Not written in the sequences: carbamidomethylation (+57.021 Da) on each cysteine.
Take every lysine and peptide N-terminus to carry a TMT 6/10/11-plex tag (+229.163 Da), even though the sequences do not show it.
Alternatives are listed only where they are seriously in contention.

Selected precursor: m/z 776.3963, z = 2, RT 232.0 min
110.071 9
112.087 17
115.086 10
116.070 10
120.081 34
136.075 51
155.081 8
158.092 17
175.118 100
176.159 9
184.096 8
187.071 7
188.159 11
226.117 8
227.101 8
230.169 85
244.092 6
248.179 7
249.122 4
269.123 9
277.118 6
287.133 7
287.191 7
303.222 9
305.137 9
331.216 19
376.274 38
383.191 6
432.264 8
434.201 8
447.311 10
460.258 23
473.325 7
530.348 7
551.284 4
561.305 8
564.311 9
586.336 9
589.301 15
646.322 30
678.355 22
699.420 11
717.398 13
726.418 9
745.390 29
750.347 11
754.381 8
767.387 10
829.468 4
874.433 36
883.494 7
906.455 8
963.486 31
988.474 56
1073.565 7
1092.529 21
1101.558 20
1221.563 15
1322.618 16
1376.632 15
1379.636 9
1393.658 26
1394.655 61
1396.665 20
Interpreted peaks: y1 at 175.12 | y4 at 564.31 | y5 at 678.36 | y8 at 963.49 | y9 at 1092.53 | y10 at 1221.56 | b1 at 331.22 | b2 at 460.26 | b3 at 589.30 | b4 at 646.32 | b5 at 745.39 | b6 at 874.43 | b7 at 988.47 | b8 at 1101.56 | y1-NH3 at 158.09 | y2-NH3 at 287.13 | y3-NH3 at 434.20 | a1 at 303.22 | a2 at 432.26 | a3 at 561.31 | a5 at 717.40 | a8 at 1073.57 | prec-H2O^2 at 767.39 | EG internal at 187.07 | EN internal at 244.09 | FE-CO internal at 249.12 | FE internal at 277.12 | Imm-R-NH3 at 112.09 | Imm-F at 120.08 | cleaved tag at 230.17
Match: TEEGVENLFER
Estimated probability: 99%
Calculated monoisotopic mass: 1550.7779 Da
Share of listed intensity explained: 60%
Neutral mass: 1550.778 Da

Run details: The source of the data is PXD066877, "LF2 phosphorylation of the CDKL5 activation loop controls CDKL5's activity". Species of origin: Chlamydomonas reinhardtii. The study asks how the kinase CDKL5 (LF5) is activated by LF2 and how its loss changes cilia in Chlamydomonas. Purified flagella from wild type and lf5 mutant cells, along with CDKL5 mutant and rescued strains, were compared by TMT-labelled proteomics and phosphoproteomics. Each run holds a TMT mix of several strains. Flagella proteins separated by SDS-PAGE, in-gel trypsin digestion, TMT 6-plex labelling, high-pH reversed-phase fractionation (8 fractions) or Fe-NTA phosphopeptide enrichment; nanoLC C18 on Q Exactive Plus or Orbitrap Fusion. The protease used was trypsin. Fragment ions were generated by HCD.